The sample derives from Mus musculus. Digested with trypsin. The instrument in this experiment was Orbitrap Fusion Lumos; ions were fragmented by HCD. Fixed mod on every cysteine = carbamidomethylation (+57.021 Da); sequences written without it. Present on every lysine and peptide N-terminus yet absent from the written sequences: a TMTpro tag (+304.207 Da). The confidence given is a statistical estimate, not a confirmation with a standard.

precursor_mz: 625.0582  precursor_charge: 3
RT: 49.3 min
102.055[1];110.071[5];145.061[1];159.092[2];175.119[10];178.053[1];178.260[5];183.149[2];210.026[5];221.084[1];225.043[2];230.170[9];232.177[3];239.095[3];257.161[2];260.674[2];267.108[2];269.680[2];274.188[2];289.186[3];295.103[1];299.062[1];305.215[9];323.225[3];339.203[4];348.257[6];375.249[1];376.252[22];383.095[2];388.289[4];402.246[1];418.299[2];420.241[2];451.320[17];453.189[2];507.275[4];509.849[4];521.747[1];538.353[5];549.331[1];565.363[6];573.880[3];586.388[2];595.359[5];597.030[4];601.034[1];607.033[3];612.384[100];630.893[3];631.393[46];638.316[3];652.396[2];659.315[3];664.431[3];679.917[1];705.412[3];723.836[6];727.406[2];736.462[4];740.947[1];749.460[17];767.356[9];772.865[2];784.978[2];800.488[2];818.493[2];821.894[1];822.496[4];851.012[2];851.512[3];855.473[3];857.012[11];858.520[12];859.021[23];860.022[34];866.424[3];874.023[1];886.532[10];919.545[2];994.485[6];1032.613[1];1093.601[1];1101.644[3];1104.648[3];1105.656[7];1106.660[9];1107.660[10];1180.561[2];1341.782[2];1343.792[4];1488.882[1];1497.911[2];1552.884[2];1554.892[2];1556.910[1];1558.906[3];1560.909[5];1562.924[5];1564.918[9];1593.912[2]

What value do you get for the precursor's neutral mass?
1872.153 Da, found by subtracting 1.00728 from the m/z and multiplying the difference by 3.

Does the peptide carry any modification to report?
Nope.

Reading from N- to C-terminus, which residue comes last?
Arginine (R)

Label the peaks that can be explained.
y1 +R (175.119); y2 +V (274.188); y3 +Q (402.246); y5 +PL (612.384); y6 +D (727.406); y7 +Q (855.473); y10 +PLK (1497.911); y10++ (749.460); b1 +A (376.252); b3 +PL (586.388); b4++ +K (509.849); b5++ +Q (573.880); b6++ +D (631.393); b7++ +P (679.917); b8++ +L (736.462); b9++ +Q (800.488); y2-NH3 (257.161); y5-NH3 (595.359); y10-NH3++ (740.947); b5-NH3++ (565.363); a1 (348.257); int PLQ (339.203); int PLKQD (886.532); cleaved tag (305.215)

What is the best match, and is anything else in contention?
APLKQDPLQVR (0.99)
Looks chimeric with: DSMEVQWHEPVSDGGSK/4 at m/z 624.81, with y1 (451.320); b2 (507.275); y2 (538.353); b3 (638.316); y4 (652.396); b4 (767.356); b5 (866.424); b6 (994.485); b7 (1180.561)